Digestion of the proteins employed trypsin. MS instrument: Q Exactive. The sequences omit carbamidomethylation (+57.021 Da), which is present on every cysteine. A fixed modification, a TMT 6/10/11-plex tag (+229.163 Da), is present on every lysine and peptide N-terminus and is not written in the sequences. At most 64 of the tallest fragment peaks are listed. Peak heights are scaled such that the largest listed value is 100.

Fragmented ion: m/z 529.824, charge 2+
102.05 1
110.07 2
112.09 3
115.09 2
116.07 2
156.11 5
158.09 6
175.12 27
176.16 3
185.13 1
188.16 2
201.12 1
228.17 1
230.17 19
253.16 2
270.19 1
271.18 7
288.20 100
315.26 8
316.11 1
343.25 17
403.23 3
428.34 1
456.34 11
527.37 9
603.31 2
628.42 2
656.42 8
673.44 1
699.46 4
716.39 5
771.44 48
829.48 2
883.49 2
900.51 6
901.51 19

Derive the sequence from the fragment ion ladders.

Precursor record: m/z 529.824 | charge 2+ | neutral mass 1057.633 Da.

y fragments, read from the C-terminus, starting with one water and one proton (19.018):
y1 175.12: +156.10 = R
y2 288.20: +113.08 = L/I
y3 403.23: +115.03 = D
y5 603.31: +200.08 = a gap, perhaps A + E
y6 716.39: +113.08 = L/I
Remaining mass between the last y ion and MH+: 342.25 = L/I with the terminal +229.16

b ions: N-terminus first, starting mass one proton (1.007):
b1 343.25: +342.24 = L/I with the terminal +229.16
b2 456.34: +113.09 = L/I
b3 527.37: +71.03 = A
b4 656.42: +129.05 = E
b5 771.44: +115.02 = D
How far from the last b ion to MH+ minus water? 269.19 = a gap, perhaps L/I + R

The matched peptide is LLAEDLR, calculated mass 1057.633 Da. Telling L from I takes more than these masses.

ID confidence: confident, 99%
Matched peaks: imm E at 102.05, imm R-NH3 at 112.09, y1-NH3 at 158.09, y1 at 175.12, int(LA) at 185.13, whole tag at 230.17, y2-H2O at 270.19, y2-NH3 at 271.18, y2 at 288.20, a1 at 315.26, int(AED) at 316.11, b1 at 343.25, y3 at 403.23, a2 at 428.34, b2 at 456.34, b3 at 527.37, y5 at 603.31, a4 at 628.42, b4 at 656.42, y6 at 716.39, b5 at 771.44